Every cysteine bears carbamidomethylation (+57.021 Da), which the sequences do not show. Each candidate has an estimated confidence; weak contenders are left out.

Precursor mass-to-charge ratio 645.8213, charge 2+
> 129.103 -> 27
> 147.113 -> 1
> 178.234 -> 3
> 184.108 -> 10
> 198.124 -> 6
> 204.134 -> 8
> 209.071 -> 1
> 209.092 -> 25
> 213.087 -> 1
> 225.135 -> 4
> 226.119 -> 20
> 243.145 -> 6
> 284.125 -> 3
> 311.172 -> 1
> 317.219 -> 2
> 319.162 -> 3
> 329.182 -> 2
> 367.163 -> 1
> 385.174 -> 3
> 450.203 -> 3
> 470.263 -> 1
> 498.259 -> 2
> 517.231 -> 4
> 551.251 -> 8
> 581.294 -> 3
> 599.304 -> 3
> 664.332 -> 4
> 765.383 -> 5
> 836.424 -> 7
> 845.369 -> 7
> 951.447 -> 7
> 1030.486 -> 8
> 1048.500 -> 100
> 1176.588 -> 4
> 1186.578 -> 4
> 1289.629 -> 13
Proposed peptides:
1) NKPDATLTMDGK, probability 99%
Modifications: none
Elemental formula: C53H91N15O20S
Mass error: -0.4 ppm
Bond coverage: 11 of 11
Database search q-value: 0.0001
Species: Trichoplusia ni
Measured neutral mass: 1289.628 Da
Ions assigned: y1-H2O at 129.103, y1 at 147.113, y2 at 204.134, int(PD) at 213.087, b2-H2O at 225.135, b2-NH3 at 226.119, b2 at 243.145, int(PDA) at 284.125, y3 at 319.162, int(PDAT) at 385.174, y4 at 450.203, int(PDATL) at 498.259, y5 at 551.251, int(PDATLT) at 599.304, y6 at 664.332, y7 at 765.383, y8 at 836.424, y9 at 951.447, y10-H2O at 1030.486, y10 at 1048.500, y11 at 1176.588

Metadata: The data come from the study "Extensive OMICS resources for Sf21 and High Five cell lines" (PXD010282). The study covers Spodoptera frugiperda and Trichoplusia ni. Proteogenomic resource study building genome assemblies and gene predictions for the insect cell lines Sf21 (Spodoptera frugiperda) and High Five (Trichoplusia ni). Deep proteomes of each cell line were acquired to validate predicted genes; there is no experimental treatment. Sample conditions: strain: High Five; material: cells; extract: tryptic peptides, high pH reversed-phase prefractionated; method: MaxQuant Andromeda peak list, HCD FTMS. Proteolysis was carried out with trypsin. Fragment peaks have been charge-reduced to 1+ wherever their charge could be determined.